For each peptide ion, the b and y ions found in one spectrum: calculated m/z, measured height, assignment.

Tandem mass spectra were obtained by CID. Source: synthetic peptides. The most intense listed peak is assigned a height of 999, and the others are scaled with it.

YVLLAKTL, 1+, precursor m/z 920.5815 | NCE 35
<pre>
[789.487, 999] b7
[560.344, 300] b5
[688.439, 170] b6
[658.450, 120] y6
[376.223, 90] b3
[489.307, 90] b4
[361.245, 50] y3
[545.366, 50] y5
[432.282, 40] y4
[263.139, 10] b2
</pre>

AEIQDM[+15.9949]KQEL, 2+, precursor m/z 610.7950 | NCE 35
<pre>
[545.248, 999] b9++
[510.755, 320] y8++
[960.445, 180] b8
[779.360, 130] y6
[480.726, 100] b8++
[907.419, 100] y7
[664.333, 80] y5
[557.257, 70] b5
[832.387, 70] b7
[704.292, 60] b6
[201.087, 50] b2
[314.171, 50] b3
[442.230, 50] b4
[517.298, 50] y4
[1089.488, 40] b9
[261.145, 30] y2
[1020.503, 30] y8
[389.203, 20] y3
[454.213, 20] y7++
[575.276, 10] y9++
</pre>

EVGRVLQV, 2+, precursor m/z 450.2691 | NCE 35
<pre>
[442.241, 999] b4
[391.730, 749] b7++
[246.145, 333] y2
[654.393, 250] b6
[229.118, 222] b2
[671.420, 222] y6
[782.452, 139] b7
[359.229, 83] y3
[327.700, 55] b6++
[336.214, 55] y6++
[385.748, 28] y7++
[541.309, 28] b5
</pre>

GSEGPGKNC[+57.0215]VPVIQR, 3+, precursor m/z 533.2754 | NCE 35
<pre>
[612.383, 999] y5
[493.722, 889] b10++
[307.151, 300] b7++
[485.199, 300] b6
[613.294, 260] b7
[986.436, 120] b10
[515.330, 70] y4
[416.262, 50] y3
[634.351, 50] y11++
[662.861, 30] y12++
[444.187, 20] b9++
[591.782, 20] b12++
[648.324, 20] b13++
[711.451, 20] y6
[727.337, 20] b8
[436.245, 10] y7++
[712.354, 10] b14++
</pre>

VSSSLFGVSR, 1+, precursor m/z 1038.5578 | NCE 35
<pre>
[678.393, 999] y6
[765.425, 810] y7
[852.457, 666] y8
[565.309, 555] y5
[474.256, 389] b5
[777.414, 355] b8
[418.241, 333] y4
[939.489, 233] y9
[621.324, 200] b6
[864.446, 155] b9
[361.219, 78] y3
</pre>

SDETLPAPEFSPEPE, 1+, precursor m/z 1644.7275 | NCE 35
<pre>
[1099.494, 999] y10
[931.404, 519] y8
[1174.526, 160] b11
[1400.622, 160] b13
[1212.578, 100] y11
[1087.494, 80] b10
[940.426, 40] b9
[558.241, 30] y5
[1313.626, 30] y12
[705.309, 20] y6
[1002.441, 20] y9
[1442.669, 20] y13
[471.209, 10] y4
</pre>

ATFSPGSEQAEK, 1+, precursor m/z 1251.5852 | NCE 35
<pre>
[845.400, 999] y8
[932.432, 310] y9
[1079.500, 150] y10
[475.251, 100] y4
[1105.480, 100] b11
[691.326, 70] y6
[976.437, 60] b10
[604.294, 50] y5
[748.347, 50] y7
[905.400, 40] b9
[777.341, 30] b8
[1180.548, 20] y11
</pre>

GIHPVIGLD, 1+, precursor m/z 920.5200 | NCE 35
<pre>
[787.482, 999] b8
[613.356, 689] y6
[617.377, 500] b6
[674.398, 250] b7
[750.414, 230] y7
[504.293, 210] b5
[308.172, 70] b3
[417.234, 60] y4
[863.499, 50] y8
[405.224, 20] b4
[516.303, 20] y5
</pre>

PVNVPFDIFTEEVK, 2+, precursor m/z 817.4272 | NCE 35
<pre>
[1224.615, 999] y10
[410.240, 210] b4
[311.171, 160] b3
[1437.726, 100] y12
[752.383, 50] y6
[1323.683, 50] y11
[865.467, 40] y7
[612.811, 30] y10++
[769.388, 30] b7
[1127.562, 30] y9
[605.314, 20] y5
[882.472, 20] b8
[980.494, 20] y8
[1388.673, 10] b12
</pre>

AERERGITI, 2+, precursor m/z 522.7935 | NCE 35
<pre>
[422.754, 999] y7++
[457.246, 375] b8++
[559.356, 250] y5
[233.150, 208] y2
[486.231, 208] b4
[321.670, 166] b5++
[688.399, 125] y6
[350.180, 83] b6++
[357.188, 83] b3
[406.722, 83] b7++
[487.275, 83] y8++
</pre>

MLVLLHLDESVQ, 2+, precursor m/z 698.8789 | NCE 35
<pre>
[1250.681, 999] b11
[1064.581, 400] b9
[1151.613, 230] b10
[935.538, 210] b8
[1152.626, 210] y10
[462.219, 150] y4
[576.310, 150] b10++
[1053.557, 110] y9
[827.389, 100] y7
[625.844, 90] b11++
[690.330, 90] y6
[820.511, 90] b7
[333.177, 80] y3
[940.473, 80] y8
[246.145, 70] y2
[344.200, 50] b3
[457.284, 50] b4
[577.246, 50] y5
[570.368, 40] b5
[245.132, 30] b2
[633.359, 30] y11++
[707.427, 30] b6
[410.759, 20] b7++
[532.794, 20] b9++
</pre>

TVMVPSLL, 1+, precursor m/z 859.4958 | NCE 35
<pre>
[429.271, 999] y4
[728.401, 380] b7
[528.339, 110] y5
[659.380, 100] y6
[431.232, 60] b4
[332.218, 30] y3
[615.317, 20] b6
[245.186, 10] y2
</pre>